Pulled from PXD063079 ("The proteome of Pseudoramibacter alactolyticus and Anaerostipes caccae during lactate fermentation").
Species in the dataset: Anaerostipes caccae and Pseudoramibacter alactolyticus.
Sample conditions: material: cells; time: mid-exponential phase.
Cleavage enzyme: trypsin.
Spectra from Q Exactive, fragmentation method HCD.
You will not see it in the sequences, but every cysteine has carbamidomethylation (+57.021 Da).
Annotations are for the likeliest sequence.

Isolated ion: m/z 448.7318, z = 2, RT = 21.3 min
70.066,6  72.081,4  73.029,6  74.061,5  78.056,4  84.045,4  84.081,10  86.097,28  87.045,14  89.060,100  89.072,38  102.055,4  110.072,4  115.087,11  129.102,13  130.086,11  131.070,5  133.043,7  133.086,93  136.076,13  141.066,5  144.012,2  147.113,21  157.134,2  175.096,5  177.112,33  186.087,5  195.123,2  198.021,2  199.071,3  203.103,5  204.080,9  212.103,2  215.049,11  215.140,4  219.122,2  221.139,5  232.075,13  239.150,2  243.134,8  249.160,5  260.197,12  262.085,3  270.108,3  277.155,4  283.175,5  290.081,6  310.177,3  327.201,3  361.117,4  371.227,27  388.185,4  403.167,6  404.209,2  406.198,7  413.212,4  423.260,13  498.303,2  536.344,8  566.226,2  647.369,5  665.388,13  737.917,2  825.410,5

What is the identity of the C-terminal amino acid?
Lysine, K.

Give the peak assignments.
{"84.045": "imm. E-H2O", "84.081": "imm. K-NH3", "86.097": "imm. L/I", "102.055": "imm. E", "129.102": "y1-H2O", "130.086": "y1-NH3", "133.043": "imm. C(cam)", "136.076": "imm. Y", "147.113": "y1", "204.080": "a2", "232.075": "b2", "260.197": "y2", "361.117": "b3", "388.185": "internal EIY-H2O", "403.167": "internal CEI", "404.209": "y6-H2O(2+)", "406.198": "internal EIY", "413.212": "y6(2+)", "423.260": "y3", "536.344": "y4", "566.226": "internal CEIY", "665.388": "y5", "825.410": "y6"}

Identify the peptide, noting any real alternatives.
ACEIYLK
Reliability: almost certain

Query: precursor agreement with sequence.
Computed m/z 448.7309, giving +1.9 ppm error.

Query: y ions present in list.
y1, y2, y3, y4, y5 and y6.

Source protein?
Maltose-6'-phosphate glucosidase MalH (malH, B0MHY0, Anaerostipes caccae), residues 76 to 82.